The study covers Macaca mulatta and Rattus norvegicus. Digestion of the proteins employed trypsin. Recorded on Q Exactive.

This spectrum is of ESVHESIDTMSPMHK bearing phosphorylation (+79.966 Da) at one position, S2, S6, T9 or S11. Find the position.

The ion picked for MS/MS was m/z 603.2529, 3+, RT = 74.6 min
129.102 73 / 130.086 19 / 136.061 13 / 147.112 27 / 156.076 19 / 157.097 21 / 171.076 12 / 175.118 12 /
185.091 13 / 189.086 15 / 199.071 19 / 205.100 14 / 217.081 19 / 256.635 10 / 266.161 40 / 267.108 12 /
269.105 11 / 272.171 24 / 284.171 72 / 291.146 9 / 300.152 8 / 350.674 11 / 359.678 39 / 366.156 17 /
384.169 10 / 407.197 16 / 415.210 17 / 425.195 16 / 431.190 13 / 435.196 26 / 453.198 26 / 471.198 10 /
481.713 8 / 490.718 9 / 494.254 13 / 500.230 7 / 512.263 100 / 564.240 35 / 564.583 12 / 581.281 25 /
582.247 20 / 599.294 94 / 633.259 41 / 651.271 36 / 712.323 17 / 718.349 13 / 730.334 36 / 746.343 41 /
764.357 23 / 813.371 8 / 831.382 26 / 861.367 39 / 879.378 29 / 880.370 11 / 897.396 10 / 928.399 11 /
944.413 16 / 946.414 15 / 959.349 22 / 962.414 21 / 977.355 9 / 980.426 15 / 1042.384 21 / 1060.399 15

Looking at y7 at 831.382, y8 at 946.414 and b8 at 977.355, the match is with S6, not with T9. Ion(s) b2 at 217.081 and b5 at 582.247: match for S6, no match for S2. Supporting ion data: y5 at 599.294, y6 at 730.334 and y7 at 831.382. Fit: S6, not S11. The location is S6: ESVHES[+79.9663]IDTMSPMHK.

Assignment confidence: good, 95%
Ions assigned: 129.102: y1-H2O, 130.086: y1-NH3, 147.112: y1, 157.097: int(SP-CO), 185.091: int(SP), 189.086: a2, 199.071: b2-H2O, 217.081: b2, 256.635: y4^2, 266.161: y2-H2O, 267.108: int(HE), 269.105: int(MH), 284.171: y2, 291.146: y5-H2O^2, 300.152: y5^2, 366.156: int(PMH), 415.210: y3, 435.196: b4-H2O, 490.718: b9-H3PO4^2, 494.254: y4-H2O, 512.263: y4, 564.240: b5-H2O, 581.281: y5-H2O, 582.247: b5, 599.294: y5, 651.271: b6-H3PO4, 712.323: y6-H2O, 730.334: y6, 764.357: b7-H3PO4, 813.371: y7-H2O, 831.382: y7, 879.378: b8-H3PO4, 928.399: y8-H2O, 946.414: y8, 959.349: b8-H2O, 977.355: b8, 980.426: b9-H3PO4, 1060.399: b9-H2O